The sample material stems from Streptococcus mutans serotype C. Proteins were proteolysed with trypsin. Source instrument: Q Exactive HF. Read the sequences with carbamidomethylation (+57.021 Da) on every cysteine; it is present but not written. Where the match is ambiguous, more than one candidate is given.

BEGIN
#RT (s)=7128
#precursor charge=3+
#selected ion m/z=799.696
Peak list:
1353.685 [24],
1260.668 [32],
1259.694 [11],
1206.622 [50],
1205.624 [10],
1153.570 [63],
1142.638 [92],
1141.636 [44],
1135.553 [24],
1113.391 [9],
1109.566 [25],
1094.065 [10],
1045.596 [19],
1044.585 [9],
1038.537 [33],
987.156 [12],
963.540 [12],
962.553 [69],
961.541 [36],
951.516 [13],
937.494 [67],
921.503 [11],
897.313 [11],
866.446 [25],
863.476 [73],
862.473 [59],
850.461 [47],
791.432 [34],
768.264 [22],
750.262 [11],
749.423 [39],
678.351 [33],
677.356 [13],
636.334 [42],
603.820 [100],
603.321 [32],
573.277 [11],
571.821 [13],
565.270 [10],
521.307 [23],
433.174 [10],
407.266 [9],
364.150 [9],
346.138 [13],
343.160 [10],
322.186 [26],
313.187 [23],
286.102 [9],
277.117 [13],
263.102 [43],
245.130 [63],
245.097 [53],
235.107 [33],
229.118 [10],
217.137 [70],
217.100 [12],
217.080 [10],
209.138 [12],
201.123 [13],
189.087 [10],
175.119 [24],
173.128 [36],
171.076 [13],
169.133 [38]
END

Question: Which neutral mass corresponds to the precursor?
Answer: (m/z − 1.00728) × 3 = 2396.066 Da.

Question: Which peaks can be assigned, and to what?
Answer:
407.266  y3
521.307  y4
636.334  y5
749.423  y6
850.461  y7
937.494  y8
1038.537  y9
1153.570  y10
1353.685  y12
677.356  y12++
263.102  b2
364.150  b3
768.264  b7
1135.553  y10-H2O
346.138  b3-H2O
433.174  b4-H2O
750.262  b7-H2O
897.313  b8-H2O
1113.391  b10-H2O
235.107  a2
343.160  int(LDN)

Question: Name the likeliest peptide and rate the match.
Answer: FDTSSDDFESIDTSTLDNFIK
Chance of being right: 0.99
Other contenders: none in contention

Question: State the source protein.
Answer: Mid-cell-anchored protein Z (mapZ, A0AAX1JZV0), residues 65 to 85.